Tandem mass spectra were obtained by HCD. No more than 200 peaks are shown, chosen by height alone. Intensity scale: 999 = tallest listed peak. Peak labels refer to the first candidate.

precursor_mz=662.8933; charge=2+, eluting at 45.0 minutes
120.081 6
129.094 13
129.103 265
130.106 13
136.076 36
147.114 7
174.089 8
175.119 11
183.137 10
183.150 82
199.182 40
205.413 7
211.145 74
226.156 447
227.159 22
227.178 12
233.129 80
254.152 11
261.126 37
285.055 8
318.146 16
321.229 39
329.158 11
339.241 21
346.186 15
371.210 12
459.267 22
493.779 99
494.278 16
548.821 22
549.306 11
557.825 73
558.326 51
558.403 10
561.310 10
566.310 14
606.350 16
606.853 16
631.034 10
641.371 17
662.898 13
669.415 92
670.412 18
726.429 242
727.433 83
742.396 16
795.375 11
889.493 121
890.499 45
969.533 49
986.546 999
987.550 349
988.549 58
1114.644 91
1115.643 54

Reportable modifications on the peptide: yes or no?
No, none.

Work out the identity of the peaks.
175.119 y1 +R
346.186 y3 +NG
459.267 y4 +I
726.429 y7 +GPI
889.493 y8 +Y
986.546 y9 +P
493.779 y9++
1114.644 y10 +K
557.825 y10++
606.350 y11++ +P
211.145 b2 +IP
339.241 b3 +K
329.158 y3-NH3
549.306 y10-NH3++
321.229 b3-H2O
183.150 a2
662.898 prec++
199.182 internal II-CO
226.156 internal PK
227.178 internal II
233.129 internal PY-CO
261.126 internal PY
318.146 internal PYG
641.371 internal PYGPII
136.076 Y immonium
227.159 internal PK isotope
494.278 y9++ isotope
558.326 y10++ isotope
606.853 y11++ isotope
727.433 y7 isotope
890.499 y8 isotope
987.550 y9 isotope
988.549 y9 2nd isotope
1115.643 y10 isotope

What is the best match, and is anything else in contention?
IPKPYGPIINGR
Confidence in the match: very high, 99%